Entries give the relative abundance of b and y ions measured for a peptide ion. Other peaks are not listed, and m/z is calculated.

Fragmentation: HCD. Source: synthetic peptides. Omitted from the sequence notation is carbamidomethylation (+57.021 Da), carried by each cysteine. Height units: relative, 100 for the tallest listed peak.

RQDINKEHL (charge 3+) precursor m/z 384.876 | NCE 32
mz 132.1019 abund 7 [y1]
mz 269.1608 abund 27 [y2]
mz 285.1670 abund 17 [b2]
mz 398.2034 abund 8 [y3]
mz 400.1939 abund 100 [b3]
mz 442.7329 abund 2 [b7++]
mz 511.2623 abund 8 [b8++]
mz 513.2780 abund 12 [b4]
mz 526.2984 abund 9 [y4]
mz 627.3209 abund 7 [b5]
mz 640.3413 abund 9 [y5]
mz 755.4158 abund 2 [b6]

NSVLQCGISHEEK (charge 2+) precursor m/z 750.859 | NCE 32
mz 147.1128 abund 8 [y1]
mz 202.0822 abund 52 [b2]
mz 276.1554 abund 10 [y2]
mz 301.1506 abund 85 [b3]
mz 405.1980 abund 8 [y3]
mz 414.2347 abund 9 [b4]
mz 480.2162 abund 1 [y8++]
mz 542.2569 abund 23 [y4]
mz 544.2455 abund 5 [y9++]
mz 600.7875 abund 17 [y10++]
mz 629.2889 abund 41 [y5]
mz 650.3217 abund 5 [y11++]
mz 693.8377 abund 7 [y12++]
mz 702.3239 abund 1 [b6]
mz 799.3945 abund 33 [y7]
mz 872.4294 abund 1 [b8]
mz 959.4251 abund 61 [y8]
mz 1087.4836 abund 29 [y9]
mz 1096.5204 abund 2 [b10]
mz 1200.5677 abund 100 [y10]
mz 1225.5630 abund 4 [b11]
mz 1299.6361 abund 5 [y11]
mz 1354.6056 abund 2 [b12]

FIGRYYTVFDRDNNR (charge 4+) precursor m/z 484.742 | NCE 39
mz 175.1190 abund 34 [y1]
mz 261.1598 abund 3 [b2]
mz 289.1619 abund 5 [y2]
mz 337.6701 abund 52 [y5++]
mz 395.1835 abund 6 [y6++]
mz 403.2048 abund 31 [y3]
mz 468.7177 abund 20 [y7++]
mz 474.2823 abund 3 [b4]
mz 518.2318 abund 24 [y4]
mz 540.2622 abund 10 [y12+++]
mz 559.2693 abund 100 [y13+++]
mz 568.7758 abund 25 [y9++]
mz 596.9641 abund 53 [y14+++]
mz 650.3074 abund 17 [y10++]
mz 674.3329 abund 1 [y5]
mz 731.8391 abund 17 [y11++]

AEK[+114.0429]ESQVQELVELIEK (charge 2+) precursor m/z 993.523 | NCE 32
mz 147.1128 abund 24 [y1]
mz 201.0870 abund 7 [b2]
mz 276.1554 abund 62 [y2]
mz 389.2395 abund 54 [y3]
mz 443.2249 abund 100 [b3]
mz 502.3235 abund 63 [y4]
mz 572.2675 abund 58 [b4]
mz 628.8095 abund 11 [b10++]
mz 631.3661 abund 82 [y5]
mz 659.2995 abund 16 [b5]
mz 678.3437 abund 7 [b11++]
mz 730.4345 abund 44 [y6]
mz 742.8650 abund 6 [b12++]
mz 787.3581 abund 19 [b6]
mz 843.5186 abund 31 [y7]
mz 886.4265 abund 27 [b7]
mz 893.4833 abund 25 [y14++]
mz 972.5612 abund 36 [y8]
mz 1014.4850 abund 9 [b8]
mz 1100.6198 abund 74 [y9]
mz 1143.5277 abund 11 [b9]
mz 1199.6882 abund 55 [y10]
mz 1256.6117 abund 11 [b10]
mz 1327.7467 abund 24 [y11]
mz 1355.6802 abund 7 [b11]
mz 1414.7788 abund 76 [y12]
mz 1484.7228 abund 8 [b12]
mz 1543.8214 abund 35 [y13]
mz 1597.8068 abund 4 [b13]

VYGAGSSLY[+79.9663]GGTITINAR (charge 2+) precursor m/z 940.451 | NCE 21
mz 175.1190 abund 4 [y1]
mz 246.1561 abund 4 [y2]
mz 263.1390 abund 3 [b2]
mz 320.1605 abund 4 [b3]
mz 360.1990 abund 37 [y3]
mz 391.1976 abund 7 [b4]
mz 473.2831 abund 18 [y4]
mz 535.2511 abund 4 [b6]
mz 574.3307 abund 57 [y5]
mz 687.4148 abund 11 [y6]
mz 735.3672 abund 16 [b8]
mz 745.3560 abund 12 [y14++]
mz 780.8745 abund 17 [y15++]
mz 788.4625 abund 6 [y7]
mz 809.3853 abund 100 [y16++]
mz 845.4839 abund 6 [y8]
mz 890.9169 abund 29 [y17++]
mz 902.5054 abund 57 [y9]
mz 978.3969 abund 31 [b9]
mz 1035.4183 abund 4 [b10]
mz 1145.5350 abund 49 [y10]
mz 1193.4874 abund 5 [b12]
mz 1258.6191 abund 26 [y11]
mz 1306.5715 abund 24 [b13]
mz 1345.6511 abund 35 [y12]
mz 1432.6832 abund 12 [y13]
mz 1489.7046 abund 19 [y14]
mz 1520.7032 abund 7 [b15]

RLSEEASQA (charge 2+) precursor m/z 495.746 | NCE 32
mz 218.1135 abund 9 [y2]
mz 270.1924 abund 5 [b2]
mz 305.1456 abund 4 [y3]
mz 308.1585 abund 6 [b5++]
mz 343.6770 abund 5 [b6++]
mz 357.2245 abund 3 [b3]
mz 387.1931 abund 8 [b7++]
mz 486.2671 abund 26 [b4]
mz 615.3097 abund 100 [b5]
mz 686.3468 abund 87 [b6]
mz 773.3788 abund 43 [b7]
mz 901.4374 abund 7 [b8]

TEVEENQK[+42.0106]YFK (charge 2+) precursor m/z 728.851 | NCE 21
mz 147.1128 abund 16 [y1]
mz 231.0975 abund 100 [b2]
mz 294.1812 abund 25 [y2]
mz 330.1660 abund 38 [b3]
mz 457.2445 abund 24 [y3]
mz 459.2086 abund 18 [b4]
mz 499.7507 abund 2 [y7++]
mz 564.2720 abund 5 [y8++]
mz 588.2512 abund 11 [b5]
mz 613.8062 abund 82 [y9++]
mz 627.3501 abund 15 [y4]
mz 678.3275 abund 4 [y10++]
mz 702.2941 abund 5 [b6]
mz 755.4086 abund 11 [y5]
mz 830.3527 abund 5 [b7]
mz 869.4516 abund 31 [y6]
mz 998.4942 abund 41 [y7]
mz 1000.4582 abund 8 [b8]
mz 1127.5367 abund 66 [y8]
mz 1163.5215 abund 7 [b9]
mz 1226.6052 abund 49 [y9]
mz 1310.5900 abund 6 [b10]